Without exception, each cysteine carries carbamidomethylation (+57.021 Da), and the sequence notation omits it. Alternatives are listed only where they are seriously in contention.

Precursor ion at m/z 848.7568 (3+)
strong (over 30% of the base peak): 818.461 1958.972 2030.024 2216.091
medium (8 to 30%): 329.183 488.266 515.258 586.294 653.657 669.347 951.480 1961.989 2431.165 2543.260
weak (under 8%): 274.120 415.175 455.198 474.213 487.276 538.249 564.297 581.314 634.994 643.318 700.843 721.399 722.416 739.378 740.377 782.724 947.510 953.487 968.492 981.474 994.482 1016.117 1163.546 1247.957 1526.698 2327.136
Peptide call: ISQWAGPLCLQEVDEPPQHALR 90%
Modifications: only the fixed ones
Chemical formula: C112H174N32O34S
Theoretical neutral mass: 2543.2591 Da
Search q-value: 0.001
Source protein: Phosphatidylethanolamine-binding protein 1 (Pebp1, P70296)
Precursor neutral mass: 2543.249 Da
Peptide ends: one end was not made by the enzyme
Order not shown by the fragments: S2-Q3, L8-E12, V13-D14, P17-R22
Annotated peaks:
mz,ion
274.120,internal LC
329.183,b3
515.258,b4
581.314,y10++
586.294,b5
643.318,b6
700.843,y12-H2O++
721.399,y6
740.377,b7
818.461,y7
947.510,y8
951.480,y16++
1958.972,y17
2030.024,y18
2216.091,y19
2327.136,y20-NH3
2431.165,y21

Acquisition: In terms of species, the sample is from Mus musculus. Experimental condition: material: sperm from caudal epididymis; time: 8 weeks old; multiplexed genotypes: Tmem232 knockout and wild type. The digest was prepared with trypsin. Acquisition was done on timsTOF Pro. The software merged each recognised isotope cluster into one peak at charge 1.